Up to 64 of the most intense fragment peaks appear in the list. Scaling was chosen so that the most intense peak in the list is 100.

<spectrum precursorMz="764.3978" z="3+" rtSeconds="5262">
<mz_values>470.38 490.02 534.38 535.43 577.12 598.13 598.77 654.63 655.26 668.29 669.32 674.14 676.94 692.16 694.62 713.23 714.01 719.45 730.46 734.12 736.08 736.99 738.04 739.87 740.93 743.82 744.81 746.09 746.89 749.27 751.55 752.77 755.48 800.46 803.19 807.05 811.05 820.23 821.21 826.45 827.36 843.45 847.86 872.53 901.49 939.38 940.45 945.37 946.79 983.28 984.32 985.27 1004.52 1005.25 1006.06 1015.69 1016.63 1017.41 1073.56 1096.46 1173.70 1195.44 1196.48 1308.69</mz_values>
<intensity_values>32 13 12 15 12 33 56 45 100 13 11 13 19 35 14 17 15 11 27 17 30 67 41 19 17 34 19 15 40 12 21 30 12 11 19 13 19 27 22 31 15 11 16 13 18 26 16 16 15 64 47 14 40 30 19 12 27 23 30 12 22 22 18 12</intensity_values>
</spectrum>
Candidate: [Carbamidomethyl]-LLVDSQLLQQLYQDSDDLK, about even, 60%
Observed mass: 2290.172 Da
Peak annotations:
  655.26 b11++
  983.28 y8
  598.77 b10++
  984.32 y8 13C
  1004.52 y17++
  692.16 y6
  826.45 b7
  1016.63 b17++
  820.23 y7
  939.38 b8
  803.19 y7-NH3
  676.94 y11++
  901.49 b15++
  713.23 b6
  940.45 b8 13C
  827.36 b7 13C
  674.14 y6-H2O
  490.02 y4
  1308.69 b11
  534.38 b9++
  1096.46 y9
  577.12 y5
  800.46 b13++

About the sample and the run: The protease used was trypsin. Precursors were fragmented using CID. The fragment scans are low resolution (about ±0.5 m/z).